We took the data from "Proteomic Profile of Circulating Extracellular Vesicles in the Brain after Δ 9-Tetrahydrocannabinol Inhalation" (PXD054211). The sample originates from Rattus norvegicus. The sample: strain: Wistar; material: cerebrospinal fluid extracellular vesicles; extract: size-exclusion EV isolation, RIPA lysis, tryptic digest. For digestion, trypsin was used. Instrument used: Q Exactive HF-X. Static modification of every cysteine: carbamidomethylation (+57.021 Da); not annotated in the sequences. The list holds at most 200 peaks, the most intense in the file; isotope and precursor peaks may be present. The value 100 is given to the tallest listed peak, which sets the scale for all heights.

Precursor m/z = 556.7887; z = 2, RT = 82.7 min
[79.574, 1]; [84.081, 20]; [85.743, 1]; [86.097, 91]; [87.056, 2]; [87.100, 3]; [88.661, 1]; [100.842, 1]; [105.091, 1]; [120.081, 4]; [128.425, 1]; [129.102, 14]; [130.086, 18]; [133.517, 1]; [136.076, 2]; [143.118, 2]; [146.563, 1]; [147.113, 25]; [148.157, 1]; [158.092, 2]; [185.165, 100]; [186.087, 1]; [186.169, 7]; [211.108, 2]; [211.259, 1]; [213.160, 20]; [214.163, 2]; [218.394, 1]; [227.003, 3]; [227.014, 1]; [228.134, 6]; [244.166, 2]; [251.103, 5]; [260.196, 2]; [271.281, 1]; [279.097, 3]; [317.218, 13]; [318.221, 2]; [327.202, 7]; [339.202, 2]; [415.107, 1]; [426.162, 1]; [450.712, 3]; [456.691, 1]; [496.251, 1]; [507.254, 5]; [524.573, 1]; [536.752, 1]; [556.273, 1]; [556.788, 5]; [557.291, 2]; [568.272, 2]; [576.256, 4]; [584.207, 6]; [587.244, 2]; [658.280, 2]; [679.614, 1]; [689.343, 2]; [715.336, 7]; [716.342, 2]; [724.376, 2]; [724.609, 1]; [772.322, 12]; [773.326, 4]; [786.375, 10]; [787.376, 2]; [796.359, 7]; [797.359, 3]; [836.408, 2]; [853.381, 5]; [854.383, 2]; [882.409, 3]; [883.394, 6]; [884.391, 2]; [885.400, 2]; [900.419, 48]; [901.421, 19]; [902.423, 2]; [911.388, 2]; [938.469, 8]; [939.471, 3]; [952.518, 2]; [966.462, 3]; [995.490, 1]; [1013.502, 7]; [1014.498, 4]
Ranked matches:
* VINAFNDGLK with a sodium ion in place of a proton (+21.982 Da); the site is not settled - 0.90
Explained peaks: K-NH3 immonium 84.081; L/I immonium 86.097; N immonium 87.056; L/I immonium M+1 87.100; F immonium 120.081; y1-H2O 129.102; y1-NH3 130.086; y1 147.113; internal NA-CO 158.092; a2 185.165; internal NA 186.087; a2 M+1 186.169; b2 213.160; b2 M+1 214.163; internal IN 228.134; y2 260.196; y3 317.218; y3 M+1 318.221; b3 327.202; y8(2+) 450.712; y9(2+) 507.254; precursor(2+) 556.788; precursor(2+) M+1 557.291; y5 568.272; y6 715.336; y6 M+1 716.342; y7 786.375; y7 M+1 787.376; b7 796.359; b7 M+1 797.359; b8 853.381; b8 M+1 854.383; y8-H2O 882.409; y8-NH3 883.394; y8-NH3 M+1 884.391; y8-NH3 M+2 885.400; y8 900.419; y8 M+1 901.421; y8 M+2 902.423; a9 938.469; a9 M+1 939.471; b9 966.462; y9-H2O 995.490; y9 1013.502; y9 M+1 1014.498